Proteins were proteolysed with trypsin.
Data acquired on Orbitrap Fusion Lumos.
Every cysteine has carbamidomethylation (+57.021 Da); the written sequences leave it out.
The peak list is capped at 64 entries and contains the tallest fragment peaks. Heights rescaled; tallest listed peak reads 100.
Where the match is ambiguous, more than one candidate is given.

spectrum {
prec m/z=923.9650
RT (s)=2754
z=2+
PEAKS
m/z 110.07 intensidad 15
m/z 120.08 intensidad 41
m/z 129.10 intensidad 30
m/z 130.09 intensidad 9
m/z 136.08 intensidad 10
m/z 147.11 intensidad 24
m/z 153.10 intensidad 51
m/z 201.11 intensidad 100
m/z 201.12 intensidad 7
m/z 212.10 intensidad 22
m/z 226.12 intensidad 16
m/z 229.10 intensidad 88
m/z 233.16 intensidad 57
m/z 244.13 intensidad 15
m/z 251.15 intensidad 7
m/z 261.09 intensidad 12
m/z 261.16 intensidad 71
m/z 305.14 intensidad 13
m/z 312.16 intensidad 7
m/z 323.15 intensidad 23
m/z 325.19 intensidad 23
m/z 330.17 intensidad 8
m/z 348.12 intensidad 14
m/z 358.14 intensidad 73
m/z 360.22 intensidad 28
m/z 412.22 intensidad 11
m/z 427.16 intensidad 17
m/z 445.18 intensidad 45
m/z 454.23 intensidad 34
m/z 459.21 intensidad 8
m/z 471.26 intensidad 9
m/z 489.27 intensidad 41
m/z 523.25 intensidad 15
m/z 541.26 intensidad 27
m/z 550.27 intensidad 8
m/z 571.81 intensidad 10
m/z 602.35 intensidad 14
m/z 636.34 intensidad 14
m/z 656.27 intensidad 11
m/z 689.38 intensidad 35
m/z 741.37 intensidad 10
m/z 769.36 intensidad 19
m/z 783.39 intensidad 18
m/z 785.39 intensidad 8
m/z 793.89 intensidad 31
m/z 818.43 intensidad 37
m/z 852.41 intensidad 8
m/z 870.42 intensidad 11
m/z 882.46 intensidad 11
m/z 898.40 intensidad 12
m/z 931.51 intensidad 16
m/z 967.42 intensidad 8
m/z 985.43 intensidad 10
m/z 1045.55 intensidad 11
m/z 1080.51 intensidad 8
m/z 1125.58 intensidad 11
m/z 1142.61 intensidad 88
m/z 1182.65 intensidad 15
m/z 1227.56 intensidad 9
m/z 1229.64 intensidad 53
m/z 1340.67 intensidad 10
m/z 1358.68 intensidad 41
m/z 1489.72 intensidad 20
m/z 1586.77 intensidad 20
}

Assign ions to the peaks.
y1+ at 147.11; y3+ at 360.22; y4+ at 489.27; y5+ at 602.35; y6+ at 689.38; y7+ at 818.43; y8+ at 931.51; y9+ at 1045.55; y10+ at 1142.61; y10++ at 571.81; y11+ at 1229.64; y13+ at 1489.72; y14++ at 793.89; b2+ at 261.16; b14+ at 1586.77; y1-H2O+ at 129.10; y1-NH3+ at 130.09; y2-NH3+ at 244.13; y4-H2O+ at 471.26; y10-NH3+ at 1125.58; b11-H2O+ at 1227.56; a2+ at 233.16; internal-PM-CO at 201.11; internal-SI at 201.12; internal-PN at 212.10; internal-PM at 229.10; internal-ME at 261.09; internal-IES-H2O at 312.16; internal-PNI at 325.19; internal-IES at 330.17; internal-MES at 348.12; internal-PME at 358.14; internal-SPNI at 412.22; internal-PMES at 445.18; internal-PNIE at 454.23; internal-ESIE at 459.21; internal-PNIES at 541.26; internal-PMESPN at 656.27; immonium F at 120.08

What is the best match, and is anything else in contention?
  IFPMESPNIESIEVNK [secure, 99%]